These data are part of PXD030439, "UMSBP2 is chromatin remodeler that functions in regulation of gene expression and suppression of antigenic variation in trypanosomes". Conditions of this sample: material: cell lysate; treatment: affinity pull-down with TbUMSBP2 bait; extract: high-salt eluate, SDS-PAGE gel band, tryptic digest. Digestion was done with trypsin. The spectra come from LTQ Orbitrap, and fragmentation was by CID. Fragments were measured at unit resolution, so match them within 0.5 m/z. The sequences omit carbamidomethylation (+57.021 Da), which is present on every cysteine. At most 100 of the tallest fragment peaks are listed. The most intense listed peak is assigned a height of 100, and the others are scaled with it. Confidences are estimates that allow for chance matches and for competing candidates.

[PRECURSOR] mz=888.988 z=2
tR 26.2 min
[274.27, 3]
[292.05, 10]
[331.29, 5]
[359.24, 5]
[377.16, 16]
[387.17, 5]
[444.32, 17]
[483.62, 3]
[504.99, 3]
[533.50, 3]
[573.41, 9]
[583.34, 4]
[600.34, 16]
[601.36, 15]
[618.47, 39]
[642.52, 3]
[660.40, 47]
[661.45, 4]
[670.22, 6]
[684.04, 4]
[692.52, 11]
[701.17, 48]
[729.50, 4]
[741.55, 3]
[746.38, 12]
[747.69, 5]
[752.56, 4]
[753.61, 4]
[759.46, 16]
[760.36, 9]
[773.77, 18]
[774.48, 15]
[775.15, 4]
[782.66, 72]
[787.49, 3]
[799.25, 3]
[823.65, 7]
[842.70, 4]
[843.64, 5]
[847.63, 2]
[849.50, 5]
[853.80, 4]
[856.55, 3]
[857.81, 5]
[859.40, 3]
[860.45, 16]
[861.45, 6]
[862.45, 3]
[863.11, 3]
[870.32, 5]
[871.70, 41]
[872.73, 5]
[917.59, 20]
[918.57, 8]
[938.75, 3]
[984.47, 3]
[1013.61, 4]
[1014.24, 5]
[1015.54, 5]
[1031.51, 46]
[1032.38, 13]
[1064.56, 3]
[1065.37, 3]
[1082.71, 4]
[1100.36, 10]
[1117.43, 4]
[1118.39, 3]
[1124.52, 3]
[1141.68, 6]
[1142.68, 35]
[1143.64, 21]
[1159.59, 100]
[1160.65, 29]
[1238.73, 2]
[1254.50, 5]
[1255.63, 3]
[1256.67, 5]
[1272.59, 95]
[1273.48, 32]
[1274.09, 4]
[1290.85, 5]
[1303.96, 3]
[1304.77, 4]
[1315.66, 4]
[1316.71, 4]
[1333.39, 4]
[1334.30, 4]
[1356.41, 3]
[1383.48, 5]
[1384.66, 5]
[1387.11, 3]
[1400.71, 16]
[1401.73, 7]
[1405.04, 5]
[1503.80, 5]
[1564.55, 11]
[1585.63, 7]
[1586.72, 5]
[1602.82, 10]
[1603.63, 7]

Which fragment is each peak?
274.27 is y2, 359.24 is b3-18, 377.16 is b3, 444.32 is y4, 573.41 is y5, 600.34 is b5-18, 618.47 is b5, 660.40 is y6, 661.45 is y6+i, 701.17 is y13^2, 729.50 is b6-17, 746.38 is b6, 759.46 is y7, 760.36 is y7+i, 782.66 is y14^2, 860.45 is b7 or y8, 917.59 is y9 or b8, 1013.61 is y10-18, 1031.51 is y10, 1032.38 is y10+i, 1141.68 is y11-18, 1159.59 is y11, 1160.65 is y11+i, 1272.59 is y12, 1273.48 is y12+i, 1315.66 is b12-18, 1316.71 is b12-17, 1400.71 is y13, 1401.73 is y13+i, 1503.80 is b14, 1602.82 is b15, 1603.63 is b15+i

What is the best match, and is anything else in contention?
NVYKIQNGTVSEAVVR (prob. 0.99)